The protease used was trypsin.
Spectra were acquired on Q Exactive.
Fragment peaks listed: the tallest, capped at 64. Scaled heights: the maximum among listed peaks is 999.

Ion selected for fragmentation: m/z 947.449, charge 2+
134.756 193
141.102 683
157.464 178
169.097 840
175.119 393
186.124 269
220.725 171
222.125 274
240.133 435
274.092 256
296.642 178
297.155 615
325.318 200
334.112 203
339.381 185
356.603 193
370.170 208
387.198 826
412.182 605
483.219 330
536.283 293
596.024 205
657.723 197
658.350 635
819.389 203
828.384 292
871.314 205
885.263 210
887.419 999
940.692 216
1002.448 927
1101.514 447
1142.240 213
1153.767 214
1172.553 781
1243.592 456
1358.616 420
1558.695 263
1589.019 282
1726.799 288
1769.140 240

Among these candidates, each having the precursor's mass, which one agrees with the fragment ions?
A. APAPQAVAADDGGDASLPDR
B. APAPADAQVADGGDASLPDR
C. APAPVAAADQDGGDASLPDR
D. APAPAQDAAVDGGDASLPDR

D - APAPAQDAAVDGGDASLPDR. Series b and y, matched ions: 9 for A, 8 for B, 7 for C and 12 for D.

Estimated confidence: very high, 99%
Ions assigned:
175.119 → y1
387.198 → y3
658.350 → y6
887.419 → y9
1002.448 → y10
1101.514 → y11
1172.553 → y12
1243.592 → y13
1358.616 → y14
169.097 → b2
240.133 → b3
536.283 → b6
370.170 → y3-17
222.125 → b3-18
141.102 → a2
297.155 → int PAQ
412.182 → int PAQD
483.219 → int PAQDA